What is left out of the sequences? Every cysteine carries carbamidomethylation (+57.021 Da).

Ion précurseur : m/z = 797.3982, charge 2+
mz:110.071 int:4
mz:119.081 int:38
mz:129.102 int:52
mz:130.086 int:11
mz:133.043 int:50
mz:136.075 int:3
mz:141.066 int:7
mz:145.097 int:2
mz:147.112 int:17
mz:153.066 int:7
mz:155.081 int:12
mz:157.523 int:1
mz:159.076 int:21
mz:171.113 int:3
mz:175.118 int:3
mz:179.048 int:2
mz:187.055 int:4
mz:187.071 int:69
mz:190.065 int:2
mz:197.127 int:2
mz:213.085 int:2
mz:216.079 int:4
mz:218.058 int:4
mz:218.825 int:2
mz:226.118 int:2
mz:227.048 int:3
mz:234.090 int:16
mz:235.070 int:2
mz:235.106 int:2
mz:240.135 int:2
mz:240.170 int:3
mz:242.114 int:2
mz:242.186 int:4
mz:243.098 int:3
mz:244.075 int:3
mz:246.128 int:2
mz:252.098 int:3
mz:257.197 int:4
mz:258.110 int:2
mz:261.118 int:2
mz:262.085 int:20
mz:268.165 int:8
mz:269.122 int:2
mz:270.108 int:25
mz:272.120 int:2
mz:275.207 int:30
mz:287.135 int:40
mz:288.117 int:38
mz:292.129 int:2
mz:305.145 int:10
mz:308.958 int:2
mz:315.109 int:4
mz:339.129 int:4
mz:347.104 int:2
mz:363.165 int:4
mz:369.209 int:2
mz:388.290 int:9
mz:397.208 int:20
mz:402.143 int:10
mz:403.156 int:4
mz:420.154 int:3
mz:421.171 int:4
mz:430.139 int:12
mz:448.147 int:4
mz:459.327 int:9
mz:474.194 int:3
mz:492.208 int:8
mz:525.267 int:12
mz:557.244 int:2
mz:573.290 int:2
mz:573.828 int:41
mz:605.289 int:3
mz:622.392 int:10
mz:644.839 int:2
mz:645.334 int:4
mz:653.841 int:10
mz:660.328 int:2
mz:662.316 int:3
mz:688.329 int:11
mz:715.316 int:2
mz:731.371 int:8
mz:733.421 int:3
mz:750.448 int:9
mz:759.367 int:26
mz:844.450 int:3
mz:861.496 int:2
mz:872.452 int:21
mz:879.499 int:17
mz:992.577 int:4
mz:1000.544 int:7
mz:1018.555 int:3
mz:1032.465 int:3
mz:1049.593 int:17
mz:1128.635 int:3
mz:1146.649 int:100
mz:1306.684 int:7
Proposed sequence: GETCPGLEQYAIKK
Match confidence: firm, 99%
Other possibilities: none
Mods: only the fixed ones
Molecular formula: C69H112N18O23S
Mass error: -3.1 ppm
Matched intensity: 72%
From protein: T-complex protein 1 subunit theta (CCT8, P50990)
Order not fixed by the main ion series: G1-E2
Peak identities:
  129.102 y1-H2O
  130.086 y1-NH3
  133.043 Imm-C(cam)
  136.075 Imm-Y
  147.112 y1
  155.081 internal-PG
  159.076 a2
  171.113 internal-GL
  187.071 b2
  234.090 internal-TC-CO
  235.106 internal-YA
  242.186 internal-IK
  244.075 internal-TC-H2O
  257.197 y2-H2O
  258.110 internal-EQ
  262.085 internal-TC
  268.165 internal-PGL
  270.108 b3-H2O
  275.207 y2
  288.117 b3
  292.129 internal-QY
  315.109 internal-CPG
  363.165 internal-QYA
  388.290 y3
  397.208 internal-PGLE
  420.154 a4
  421.171 internal-EQY
  430.139 b4-H2O
  448.147 b4
  459.327 y4
  492.208 internal-EQYA
  525.267 internal-PGLEQ
  573.828 y10^2
  622.392 y5
  644.839 y11-H2O^2
  645.334 y11-NH3^2
  653.841 y11^2
  688.329 internal-PGLEQY
  733.421 y6-NH3
  750.448 y6
  879.499 y7
  992.577 y8
  1049.593 y9
  1128.635 y10-H2O
  1146.649 y10
  1306.684 y11

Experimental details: The sample was taken from Homo sapiens. Sample conditions: clinical group: rheumatoid arthritis; material: CD14+ monocytes; treatment: tocilizumab; time: 4 months; method: LC-MS/MS Q Exactive. The experiment used HCD for fragmentation.